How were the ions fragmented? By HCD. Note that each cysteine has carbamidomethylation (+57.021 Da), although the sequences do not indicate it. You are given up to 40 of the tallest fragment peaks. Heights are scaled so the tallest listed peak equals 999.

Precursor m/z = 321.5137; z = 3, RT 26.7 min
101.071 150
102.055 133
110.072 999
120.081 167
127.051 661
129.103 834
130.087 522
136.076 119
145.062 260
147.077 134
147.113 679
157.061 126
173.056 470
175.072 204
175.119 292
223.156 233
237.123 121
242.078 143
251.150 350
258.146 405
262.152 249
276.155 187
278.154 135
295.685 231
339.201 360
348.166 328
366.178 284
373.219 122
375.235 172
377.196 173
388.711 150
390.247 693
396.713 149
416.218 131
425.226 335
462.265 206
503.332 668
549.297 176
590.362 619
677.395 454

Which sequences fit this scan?
LGDSSLSRK - high

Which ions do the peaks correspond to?
129.10: y1-H2O, 390.25: y3, 147.11: y1, 503.33: y4, 590.36: y5, 130.09: y1-NH3, 173.06: GD internal, 677.40: y6, 258.15: a3, 339.20: y6++, 425.23: y8++, 145.06: GD-CO internal, 295.69: y5++, 175.07: SS internal, 396.71: y7++, 147.08: SS-CO internal, 416.22: y8-H2O++, 157.06: SS-H2O internal, 373.22: y3-NH3

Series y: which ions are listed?
y1, y3, y4, y5, y6, y7 and y8.